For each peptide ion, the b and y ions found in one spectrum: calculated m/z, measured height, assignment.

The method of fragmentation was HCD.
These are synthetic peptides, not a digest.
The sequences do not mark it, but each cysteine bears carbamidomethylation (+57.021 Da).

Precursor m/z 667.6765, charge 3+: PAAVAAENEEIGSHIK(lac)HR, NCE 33
169.097,71 [b2]
175.119,27 [y1]
240.134,100 [b3]
312.178,22 [y2]
339.203,27 [b4]
381.722,6 [y5²⁺]
410.240,11 [b5]
425.238,2 [y6²⁺]
453.749,9 [y7²⁺]
481.277,5 [b6]
510.291,11 [y8²⁺]
512.294,36 [y3]
574.812,7 [y9²⁺]
610.320,4 [b7]
625.378,23 [y4]
639.333,7 [y10²⁺]
696.355,25 [y11²⁺]
724.362,2 [b8]
760.876,21 [y12²⁺]
762.437,18 [y5]
796.395,52 [y13²⁺]
831.913,91 [y14²⁺]
849.469,18 [y6]
853.405,3 [b9]
881.448,30 [y15²⁺]
906.490,91 [y7]
916.966,39 [y16²⁺]
952.485,26 [y17²⁺]
982.448,5 [b10]
1019.574,39 [y8]
1148.617,26 [y9]
1152.553,2 [b12]
1277.660,15 [y10]
1391.703,17 [y11]
1489.728,1 [b15]
1520.745,7 [y12]
1591.782,5 [y13]
1662.819,2 [y14]

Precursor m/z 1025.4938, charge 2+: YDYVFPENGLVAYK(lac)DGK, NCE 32
147.113,3 [y1]
204.134,4 [y2]
279.098,41 [b2]
319.161,14 [y3]
442.161,81 [b3]
519.277,14 [y4]
541.229,22 [b4]
681.849,22 [y12²⁺]
682.341,19 [y5]
688.298,4 [b5]
753.378,23 [y6]
755.383,25 [y13²⁺]
785.350,1 [b6]
852.446,11 [y7]
943.962,4 [y16²⁺]
965.530,4 [y8]
1022.552,12 [y9]
1136.595,7 [y10]
1265.637,4 [y11]
1297.610,3 [b11]
1362.690,100 [y12]
1368.647,1 [b12]
1509.758,26 [y13]
1608.827,3 [y14]

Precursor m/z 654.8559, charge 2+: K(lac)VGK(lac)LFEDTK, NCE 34
147.113,12 [y1]
248.160,27 [y2]
300.192,16 [b2]
357.213,13 [b3]
363.187,11 [y3]
492.230,14 [y4]
557.329,4 [b4]
639.298,25 [y5]
670.413,2 [b5]
752.383,22 [y6]
952.499,7 [y7]
1009.520,100 [y8]
1108.589,17 [y9]

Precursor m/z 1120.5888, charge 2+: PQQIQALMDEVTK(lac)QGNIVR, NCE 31
175.119,47 [y1]
226.119,100 [b2]
354.177,36 [b3]
387.271,45 [y3]
467.261,39 [b4]
558.336,37 [y5]
686.394,28 [y6]
779.441,36 [b7]
886.510,15 [y7]
1086.627,13 [y9]
1461.737,60 [y12]
1574.821,26 [y13]
1645.858,59 [y14]

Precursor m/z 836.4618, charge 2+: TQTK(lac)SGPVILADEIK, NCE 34
147.113,15 [y1]
230.114,61 [b2]
260.197,15 [y2]
331.161,17 [b3]
389.239,8 [y3]
499.300,2 [y9²⁺]
504.266,14 [y4]
531.277,5 [b4]
575.304,27 [y5]
642.346,3 [b12²⁺]
671.385,3 [y12²⁺]
688.388,36 [y6]
801.472,25 [y7]
900.540,3 [y8]
997.593,38 [y9]
1054.614,59 [y10]
1141.646,100 [y11]
1341.762,26 [y12]
1442.810,42 [y13]

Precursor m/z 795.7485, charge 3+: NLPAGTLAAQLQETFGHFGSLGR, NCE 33
175.119,20 [y1]
228.134,50 [b2]
232.140,29 [y2]
325.187,27 [b3]
345.224,16 [y3]
387.206,16 [y7²⁺]
396.224,22 [b4]
415.717,9 [y8²⁺]
432.257,14 [y4]
489.278,65 [y5]
539.775,11 [y10²⁺]
604.296,8 [y11²⁺]
636.346,85 [y6]
668.326,15 [y12²⁺]
724.868,34 [y13²⁺]
773.405,39 [y7]
830.427,99 [y8]
977.495,72 [b19²⁺]
977.495,72 [y9]
1078.543,93 [y10]
1079.556,43 [y21²⁺]
1207.585,100 [y11]
1335.644,98 [y12]
1448.728,72 [y13]

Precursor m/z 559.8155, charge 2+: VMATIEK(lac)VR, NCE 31
175.119,80 [y1]
231.116,61 [b2]
274.187,13 [y2]
302.153,18 [b3]
358.719,8 [y5²⁺]
409.243,4 [y6²⁺]
423.225,8 [b7²⁺]
474.303,24 [y3]
516.285,19 [b5]
603.346,48 [y4]
645.328,2 [b6]
716.430,22 [y5]
817.478,43 [y6]
888.515,100 [y7]
944.512,1 [b8]
1019.555,28 [y8]

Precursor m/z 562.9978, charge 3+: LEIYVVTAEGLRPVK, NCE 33
147.113,11 [y1]
243.134,100 [b2]
246.181,1 [y2]
335.224,1 [y6²⁺]
343.234,10 [y3]
356.218,12 [b3]
399.745,3 [y7²⁺]
435.264,6 [y8²⁺]
485.788,20 [y9²⁺]
499.335,9 [y4]
519.281,1 [b4]
535.322,34 [y10²⁺]
584.856,23 [y11²⁺]
612.419,4 [y5]
618.350,2 [b5]
666.388,31 [y12²⁺]
669.441,34 [y6]
722.930,18 [y13²⁺]
787.451,7 [y14²⁺]
798.483,36 [y7]
869.520,48 [y8]
970.568,91 [y9]
1069.636,62 [y10]
1168.705,20 [y11]
1331.768,5 [y12]

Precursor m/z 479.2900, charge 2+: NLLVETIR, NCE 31
175.119,70 [y1]
228.134,35 [b2]
288.203,40 [y2]
309.184,1 [y5²⁺]
341.218,25 [b3]
365.727,1 [y6²⁺]
389.251,100 [y3]
440.287,1 [b4]
518.293,18 [y4]
617.362,74 [y5]
670.377,3 [b6]
730.446,65 [y6]
783.461,1 [b7]
843.530,2 [y7]

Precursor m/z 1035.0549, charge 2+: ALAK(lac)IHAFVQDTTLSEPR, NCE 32
175.119,100 [y1]
185.128,11 [b2]
256.166,4 [b3]
272.172,60 [y2]
401.214,14 [y3]
456.282,43 [b4]
512.303,1 [b9²⁺]
569.366,13 [b5]
601.330,1 [y5]
702.378,4 [y6]
706.425,33 [b6]
750.876,21 [y13²⁺]
777.462,27 [b7]
803.426,2 [y7]
807.418,4 [y14²⁺]
899.473,4 [b16²⁺]
907.476,14 [y15²⁺]
942.994,33 [y16²⁺]
999.536,9 [y17²⁺]
1046.511,6 [y9]
1145.580,5 [y10]
1151.657,7 [b10]
1292.648,24 [y11]
1363.685,19 [y12]
1468.779,2 [b13]
1500.744,62 [y13]
1613.828,5 [y14]

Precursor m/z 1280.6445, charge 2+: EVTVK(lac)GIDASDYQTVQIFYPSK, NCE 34
147.113,17 [y1]
229.118,25 [b2]
234.145,27 [y2]
330.166,34 [b3]
331.198,100 [y3]
429.234,21 [b4]
494.261,43 [y4]
641.329,17 [y5]
754.413,25 [y6]
882.472,20 [y7]
1761.833,16 [y15]

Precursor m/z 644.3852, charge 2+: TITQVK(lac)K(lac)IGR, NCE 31
175.119,29 [y1]
215.139,69 [b2]
232.140,65 [y2]
316.187,19 [b3]
345.224,26 [y3]
373.232,2 [y5²⁺]
422.766,6 [y6²⁺]
444.245,9 [b4]
486.795,5 [y7²⁺]
528.819,4 [b8²⁺]
537.319,9 [y8²⁺]
543.314,3 [b5]
545.341,51 [y4]
745.457,89 [y5]
844.525,73 [y6]
943.546,2 [b7]
972.584,20 [y7]
1073.631,100 [y8]
1113.651,1 [b9]
1186.715,2 [y9]